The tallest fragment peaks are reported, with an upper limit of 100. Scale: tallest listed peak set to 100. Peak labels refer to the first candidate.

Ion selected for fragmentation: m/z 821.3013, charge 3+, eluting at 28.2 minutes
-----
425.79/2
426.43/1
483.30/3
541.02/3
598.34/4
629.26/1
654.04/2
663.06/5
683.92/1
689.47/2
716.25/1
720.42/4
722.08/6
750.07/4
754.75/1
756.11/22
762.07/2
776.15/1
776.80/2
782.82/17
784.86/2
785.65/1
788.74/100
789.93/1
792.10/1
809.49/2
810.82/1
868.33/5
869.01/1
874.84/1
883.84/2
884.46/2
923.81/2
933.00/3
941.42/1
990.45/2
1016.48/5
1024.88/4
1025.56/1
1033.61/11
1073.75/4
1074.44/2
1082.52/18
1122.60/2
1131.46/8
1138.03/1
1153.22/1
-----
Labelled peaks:
788.74  prec-H3PO4^3
1082.52  y17-H3PO4^2
1131.46  y17^2
1016.48  b16^2
868.33  y13^2
663.06  y10^2
1073.75  y16^2
1024.88  y16-H3PO4^2
720.42  y11^2
933.00  y14^2
541.02  y8^2
425.79  y6^2
883.84  y14-H3PO4^2
990.45  y15^2
784.86  y12^2
Proposed sequence: SLDS[Phospho]DES[Phospho]EDEDDDYQQKRK, probability 98%
PTMs: phosphorylation on S4 and phosphorylation on S7
Formula: C91H142N26O50P2
Monoisotopic mass: 2460.8843 Da
Share of listed intensity explained: 62%
Bond coverage: 11 of 18
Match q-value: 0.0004
From protein: 28 kDa heat- and acid-stable phosphoprotein (Pdap1, Q3UHX2)
Taxon: Mus musculus
Neutral mass: 2460.882 Da
Order not shown by the fragments: S1-L2, E10-D11, Y14-Q16, K17-K19

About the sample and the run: The sample derives from Mus musculus. The proteins were cleaved with trypsin. Data were collected with CID fragmentation on LTQ Orbitrap. Fragment masses are of low resolution, good to about 0.5 m/z.